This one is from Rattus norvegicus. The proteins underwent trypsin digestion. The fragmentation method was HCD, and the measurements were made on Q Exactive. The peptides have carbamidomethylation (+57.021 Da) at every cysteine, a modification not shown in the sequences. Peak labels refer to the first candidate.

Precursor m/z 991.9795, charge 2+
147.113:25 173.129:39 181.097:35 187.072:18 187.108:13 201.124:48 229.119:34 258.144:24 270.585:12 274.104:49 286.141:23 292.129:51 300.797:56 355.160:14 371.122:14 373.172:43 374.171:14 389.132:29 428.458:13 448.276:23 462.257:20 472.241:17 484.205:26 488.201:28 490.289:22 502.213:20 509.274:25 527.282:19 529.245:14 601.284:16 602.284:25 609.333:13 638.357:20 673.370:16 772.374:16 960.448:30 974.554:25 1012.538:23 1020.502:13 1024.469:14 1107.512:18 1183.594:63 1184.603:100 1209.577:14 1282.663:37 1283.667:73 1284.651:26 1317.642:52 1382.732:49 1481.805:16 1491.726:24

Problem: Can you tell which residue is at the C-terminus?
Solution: Lysine, symbol K.

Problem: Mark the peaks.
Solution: y1 +K = 147.113; y4 +SVE = 462.257; y5 +F = 609.333; y6 +Y = 772.374; y8 +GM = 960.448; y9 +F = 1107.512; y11 +PL = 1317.642; y13 +SS = 1491.726; b2 +SL = 201.124; y2-H2O = 258.144; y10-NH3++ = 602.284; a2 = 173.129

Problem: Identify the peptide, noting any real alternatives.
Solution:
1. SLYQSSPLFGMYFSVEK, 98%

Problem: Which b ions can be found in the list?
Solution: b2.